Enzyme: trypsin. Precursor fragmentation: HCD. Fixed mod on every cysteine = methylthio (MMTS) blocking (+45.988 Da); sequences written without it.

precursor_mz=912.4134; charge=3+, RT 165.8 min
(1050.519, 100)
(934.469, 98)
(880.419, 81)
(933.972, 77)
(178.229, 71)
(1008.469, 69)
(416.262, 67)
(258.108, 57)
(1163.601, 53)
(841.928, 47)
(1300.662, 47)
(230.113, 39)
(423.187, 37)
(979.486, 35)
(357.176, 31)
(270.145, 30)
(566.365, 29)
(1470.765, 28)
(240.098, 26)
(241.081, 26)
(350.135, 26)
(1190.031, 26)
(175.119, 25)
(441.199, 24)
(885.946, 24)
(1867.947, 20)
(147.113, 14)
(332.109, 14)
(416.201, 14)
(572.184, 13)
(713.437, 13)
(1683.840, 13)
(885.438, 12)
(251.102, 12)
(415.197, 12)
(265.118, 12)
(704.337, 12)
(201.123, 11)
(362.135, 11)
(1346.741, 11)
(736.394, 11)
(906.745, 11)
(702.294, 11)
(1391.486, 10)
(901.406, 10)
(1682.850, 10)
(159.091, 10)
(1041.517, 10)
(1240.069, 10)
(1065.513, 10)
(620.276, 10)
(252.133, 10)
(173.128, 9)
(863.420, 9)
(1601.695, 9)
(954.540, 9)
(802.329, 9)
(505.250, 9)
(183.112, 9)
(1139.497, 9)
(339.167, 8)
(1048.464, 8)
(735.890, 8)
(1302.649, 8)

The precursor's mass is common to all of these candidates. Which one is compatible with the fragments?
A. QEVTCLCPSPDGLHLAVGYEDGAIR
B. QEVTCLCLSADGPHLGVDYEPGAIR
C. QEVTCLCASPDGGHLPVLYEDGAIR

Option A. Matched fragment ions of the b and y series: 18 for A, 8 for B and 9 for C.

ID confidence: very high
What each peak is: 175.119 y1 | 416.262 y4 | 880.419 y8 | 979.486 y9 | 1050.519 y10 | 1163.601 y11 | 1300.662 y12 | 1470.765 y14 | 735.890 y14^2 | 1682.850 y16 | 841.928 y16^2 | 885.438 y17^2 | 933.972 y18^2 | 1008.469 y19^2 | 1139.497 y21^2 | 1190.031 y22^2 | 258.108 b2 | 357.176 b3 | 240.098 b2-H2O | 241.081 b2-NH3 | 339.167 b3-H2O | 441.199 b4-NH3 | 702.294 b6-H2O | 230.113 a2 | 906.745 p-NH3^3 | 173.128 int VT-CO | 183.112 int VT-H2O | 201.123 int VT | 350.135 int GYE | 736.394 y14^2+i | 885.946 y17^2+i | 934.469 y18^2+i | 1683.840 y16+i